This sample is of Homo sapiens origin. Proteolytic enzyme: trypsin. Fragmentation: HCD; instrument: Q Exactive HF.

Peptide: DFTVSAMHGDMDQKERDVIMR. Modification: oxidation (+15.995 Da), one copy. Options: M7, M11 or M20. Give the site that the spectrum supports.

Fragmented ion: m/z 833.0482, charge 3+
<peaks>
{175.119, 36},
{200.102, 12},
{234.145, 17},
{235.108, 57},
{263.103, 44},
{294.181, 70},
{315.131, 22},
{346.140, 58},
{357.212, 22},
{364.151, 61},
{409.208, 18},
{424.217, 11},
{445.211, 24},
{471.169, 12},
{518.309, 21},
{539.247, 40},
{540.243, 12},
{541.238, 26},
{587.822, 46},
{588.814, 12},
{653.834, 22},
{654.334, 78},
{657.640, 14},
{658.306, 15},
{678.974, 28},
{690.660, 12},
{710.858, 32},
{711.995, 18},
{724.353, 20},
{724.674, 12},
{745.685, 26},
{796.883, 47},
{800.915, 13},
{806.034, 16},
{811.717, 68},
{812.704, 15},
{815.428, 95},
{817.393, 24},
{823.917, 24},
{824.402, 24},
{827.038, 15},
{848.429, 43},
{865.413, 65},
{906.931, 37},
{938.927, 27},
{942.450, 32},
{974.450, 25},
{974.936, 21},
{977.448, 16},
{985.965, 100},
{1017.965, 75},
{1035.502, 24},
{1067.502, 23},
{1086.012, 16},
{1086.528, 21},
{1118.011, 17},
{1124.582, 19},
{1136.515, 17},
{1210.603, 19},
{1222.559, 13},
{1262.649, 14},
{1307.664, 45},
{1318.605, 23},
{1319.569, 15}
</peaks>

The assignment to M7 agrees with y11++ at 710.858, y13++ at 796.883 and y14++ at 865.413, while the assignment to M11 does not. What is seen for y9++ at 587.822, y13++ at 796.883 and y14++ at 865.413 fits M7 and does not fit M20. Site: M7. Peptide: DFTVSAM[Oxidation]HGDMDQKERDVIMR.

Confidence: 99%
Ion assignments: 985.965 is y17-CH4SO++, 1017.965 is y17++, 811.717 is p-CH4SO+++, 865.413 is y14++, 364.151 is b3, 346.140 is b3-H2O, 235.108 is a2, 796.883 is y13++, 587.822 is y9++, 263.103 is b2, 906.931 is y15-CH4SO++, 175.119 is y1, 942.450 is y16-CH4SO++, 710.858 is y11++, 938.927 is y15++, 745.685 is y19+++, 974.450 is y16++, 1035.502 is y18-CH4SO++, 445.211 is b4-H2O, 1067.502 is y18++, 518.309 is y4, 1118.011 is y19++, 827.038 is p-H2O+++